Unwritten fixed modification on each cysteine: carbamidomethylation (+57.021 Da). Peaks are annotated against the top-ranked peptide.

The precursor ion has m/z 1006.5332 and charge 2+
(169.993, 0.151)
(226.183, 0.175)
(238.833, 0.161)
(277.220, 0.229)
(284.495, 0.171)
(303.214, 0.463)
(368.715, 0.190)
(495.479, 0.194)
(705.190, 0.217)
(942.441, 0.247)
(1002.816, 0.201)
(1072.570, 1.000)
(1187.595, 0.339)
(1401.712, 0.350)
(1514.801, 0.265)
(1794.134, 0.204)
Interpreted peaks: y2 = 303.214, y10 = 1072.570, y11 = 1187.595, y13 = 1401.712, y14 = 1514.801
Putative peptide: LPADTITLDPNSIGSVDKR
How sure: 0.90
Runners-up: none in contention
Modified residues: none | Monoisotopic mass: 2011.0586 Da | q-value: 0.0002 | Species: Saccharomyces cerevisiae | Observed mass: 2011.052 Da | Residues whose order the peaks leave open: L1-T5, T7-L8, P10-D17, K18-R19

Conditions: Sample organism: Saccharomyces cerevisiae. Sample conditions: method: Orbitrap Fusion Lumos, C-terminal FLAG tag dataset. The peptides come from proteins digested with trypsin.